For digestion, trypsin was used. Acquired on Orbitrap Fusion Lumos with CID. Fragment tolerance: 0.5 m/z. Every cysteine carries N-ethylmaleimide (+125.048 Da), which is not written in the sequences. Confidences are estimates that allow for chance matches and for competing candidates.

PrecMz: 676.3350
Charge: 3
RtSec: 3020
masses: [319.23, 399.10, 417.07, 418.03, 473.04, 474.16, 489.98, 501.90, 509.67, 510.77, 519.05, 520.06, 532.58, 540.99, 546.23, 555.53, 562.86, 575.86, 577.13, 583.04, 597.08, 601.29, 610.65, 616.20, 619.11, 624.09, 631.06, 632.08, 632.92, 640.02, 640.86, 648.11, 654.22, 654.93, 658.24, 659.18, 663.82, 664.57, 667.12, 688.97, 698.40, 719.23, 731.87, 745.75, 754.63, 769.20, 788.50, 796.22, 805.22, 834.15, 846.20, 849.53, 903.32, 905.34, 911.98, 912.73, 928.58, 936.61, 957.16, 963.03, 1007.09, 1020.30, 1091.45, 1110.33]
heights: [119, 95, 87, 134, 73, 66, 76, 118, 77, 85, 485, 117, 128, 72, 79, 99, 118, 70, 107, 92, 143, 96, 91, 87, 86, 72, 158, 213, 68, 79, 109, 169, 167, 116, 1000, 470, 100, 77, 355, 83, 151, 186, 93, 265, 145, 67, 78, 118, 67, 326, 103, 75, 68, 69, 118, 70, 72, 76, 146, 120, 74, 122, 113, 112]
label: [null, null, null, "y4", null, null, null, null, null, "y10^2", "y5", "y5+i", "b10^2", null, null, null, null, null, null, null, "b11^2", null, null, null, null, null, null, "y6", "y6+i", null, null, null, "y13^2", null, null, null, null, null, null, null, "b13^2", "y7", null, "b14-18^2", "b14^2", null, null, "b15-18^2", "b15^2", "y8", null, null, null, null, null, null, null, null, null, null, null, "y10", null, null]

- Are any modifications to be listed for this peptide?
  No, nothing to report.

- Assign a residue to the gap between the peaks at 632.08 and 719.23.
  The two peaks differ by 87.15; this matches serine (S), residue mass 87.03.

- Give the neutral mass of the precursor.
  First m/z − 1.00728, then × 3: 2025.983 Da.

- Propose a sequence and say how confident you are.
  YELADKVTSGEDSITVDGK
ID confidence: almost certain, 99%

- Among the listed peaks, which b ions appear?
  b10, b11, b13, b14 and b15.

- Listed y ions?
  y4, y5, y6, y7, y8, y10 and y13.